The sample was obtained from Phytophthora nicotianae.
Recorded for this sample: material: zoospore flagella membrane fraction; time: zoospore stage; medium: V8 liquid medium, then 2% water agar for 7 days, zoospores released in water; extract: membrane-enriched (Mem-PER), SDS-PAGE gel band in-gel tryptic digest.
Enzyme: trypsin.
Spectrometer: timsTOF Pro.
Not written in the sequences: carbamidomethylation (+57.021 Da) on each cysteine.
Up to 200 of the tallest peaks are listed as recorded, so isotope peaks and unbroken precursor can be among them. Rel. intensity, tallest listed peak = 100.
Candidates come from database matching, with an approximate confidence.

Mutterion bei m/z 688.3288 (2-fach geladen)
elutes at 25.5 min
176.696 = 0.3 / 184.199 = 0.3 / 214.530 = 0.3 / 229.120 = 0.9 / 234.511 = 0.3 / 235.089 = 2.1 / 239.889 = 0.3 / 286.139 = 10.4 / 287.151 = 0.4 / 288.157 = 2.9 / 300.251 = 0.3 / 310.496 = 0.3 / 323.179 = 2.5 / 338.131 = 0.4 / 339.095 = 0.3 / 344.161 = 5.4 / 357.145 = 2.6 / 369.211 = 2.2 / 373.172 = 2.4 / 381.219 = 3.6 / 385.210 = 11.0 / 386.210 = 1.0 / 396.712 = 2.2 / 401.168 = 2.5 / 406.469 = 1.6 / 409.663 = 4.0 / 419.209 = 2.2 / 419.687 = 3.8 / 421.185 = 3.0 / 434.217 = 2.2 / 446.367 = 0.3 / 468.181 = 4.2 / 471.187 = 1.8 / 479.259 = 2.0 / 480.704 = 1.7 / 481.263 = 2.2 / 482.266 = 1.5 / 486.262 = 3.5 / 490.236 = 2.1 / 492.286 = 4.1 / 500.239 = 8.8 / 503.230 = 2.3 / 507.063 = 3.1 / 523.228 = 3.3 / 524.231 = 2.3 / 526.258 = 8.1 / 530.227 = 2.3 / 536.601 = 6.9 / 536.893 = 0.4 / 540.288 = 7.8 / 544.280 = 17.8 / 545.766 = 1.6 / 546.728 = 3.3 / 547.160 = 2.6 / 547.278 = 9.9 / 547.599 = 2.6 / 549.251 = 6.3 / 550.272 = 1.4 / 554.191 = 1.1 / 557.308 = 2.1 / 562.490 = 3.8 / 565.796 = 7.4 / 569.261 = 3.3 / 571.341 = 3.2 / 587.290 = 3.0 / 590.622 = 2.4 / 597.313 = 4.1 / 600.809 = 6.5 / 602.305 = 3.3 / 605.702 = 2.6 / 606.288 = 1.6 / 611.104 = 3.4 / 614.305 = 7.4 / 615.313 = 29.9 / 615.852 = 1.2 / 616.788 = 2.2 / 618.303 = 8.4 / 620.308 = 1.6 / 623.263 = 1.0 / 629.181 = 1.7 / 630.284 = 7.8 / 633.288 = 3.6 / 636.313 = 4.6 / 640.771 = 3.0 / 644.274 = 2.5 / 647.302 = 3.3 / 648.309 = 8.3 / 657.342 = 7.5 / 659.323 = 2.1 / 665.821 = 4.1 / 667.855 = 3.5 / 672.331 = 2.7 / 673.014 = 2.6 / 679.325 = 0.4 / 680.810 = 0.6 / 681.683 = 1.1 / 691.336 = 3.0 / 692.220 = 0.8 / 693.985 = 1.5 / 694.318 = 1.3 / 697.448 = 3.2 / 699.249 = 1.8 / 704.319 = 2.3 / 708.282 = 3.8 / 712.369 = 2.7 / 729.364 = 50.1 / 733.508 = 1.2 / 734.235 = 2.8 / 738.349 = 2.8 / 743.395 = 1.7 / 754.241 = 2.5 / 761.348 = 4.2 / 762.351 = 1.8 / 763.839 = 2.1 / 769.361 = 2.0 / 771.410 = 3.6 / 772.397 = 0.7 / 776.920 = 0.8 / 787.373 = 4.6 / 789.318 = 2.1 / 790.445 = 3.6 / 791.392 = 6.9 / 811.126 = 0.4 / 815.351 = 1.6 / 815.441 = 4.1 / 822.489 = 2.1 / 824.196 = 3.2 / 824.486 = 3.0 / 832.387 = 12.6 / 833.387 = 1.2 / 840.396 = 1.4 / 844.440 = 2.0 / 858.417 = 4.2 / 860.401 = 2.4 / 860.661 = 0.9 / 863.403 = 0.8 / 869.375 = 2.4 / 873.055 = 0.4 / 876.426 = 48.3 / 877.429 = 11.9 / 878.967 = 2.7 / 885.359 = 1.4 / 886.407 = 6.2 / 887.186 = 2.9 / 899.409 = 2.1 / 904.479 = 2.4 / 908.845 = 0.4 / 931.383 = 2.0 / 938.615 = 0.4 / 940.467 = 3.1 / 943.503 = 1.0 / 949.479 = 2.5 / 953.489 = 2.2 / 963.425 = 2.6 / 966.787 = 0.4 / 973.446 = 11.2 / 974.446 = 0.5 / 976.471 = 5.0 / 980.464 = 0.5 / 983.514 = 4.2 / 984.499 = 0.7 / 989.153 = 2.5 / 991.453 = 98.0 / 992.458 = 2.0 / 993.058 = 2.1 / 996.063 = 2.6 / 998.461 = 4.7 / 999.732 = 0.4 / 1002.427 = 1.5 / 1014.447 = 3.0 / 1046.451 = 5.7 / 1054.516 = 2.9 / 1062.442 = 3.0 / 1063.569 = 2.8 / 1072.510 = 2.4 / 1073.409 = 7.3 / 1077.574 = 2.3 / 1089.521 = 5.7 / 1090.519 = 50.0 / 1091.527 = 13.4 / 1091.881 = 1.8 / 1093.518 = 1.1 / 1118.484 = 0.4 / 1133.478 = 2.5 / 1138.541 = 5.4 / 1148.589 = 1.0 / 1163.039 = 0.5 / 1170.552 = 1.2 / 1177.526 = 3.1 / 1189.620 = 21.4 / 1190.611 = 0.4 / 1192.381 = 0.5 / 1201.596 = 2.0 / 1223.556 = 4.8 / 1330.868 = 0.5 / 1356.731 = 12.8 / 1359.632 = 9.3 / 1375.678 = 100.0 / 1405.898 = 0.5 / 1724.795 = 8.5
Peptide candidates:
#1 GEVVDFNASIHTS [0.99]
Mods: none | Elemental formula: C59H90N16O22 | Theoretical neutral mass: 1374.6416 Da | Precursor error: +1.1 ppm | Backbone bonds with an ion: 7 of 12 | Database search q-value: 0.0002 | Neutral mass: 1374.643 Da | Termini: one end was not made by the enzyme
Matched peaks: 991.453 y9, 729.364 y7, 1090.519 y10, 876.426 y8, 615.313 y6, 544.280 y5, 1091.527 y10 M+1, 832.387 b8, 877.429 y8 M+1, 973.446 y9-H2O, 385.210 b4, 286.139 b3, 500.239 b5, 526.258 y5-H2O, 344.161 y3, 858.417 y8-H2O, 761.348 b7, 597.313 y6-H2O, 647.302 b6, 1072.510 y10-H2O, 992.458 y9 M+1, 762.351 b7 M+1, 545.766 y10²⁺, 815.351 b8-NH3, 833.387 b8 M+1, 386.210 b4 M+1, 229.120 EV internal, 974.446 y9-H2O M+1, 679.325 precursor-H2O²⁺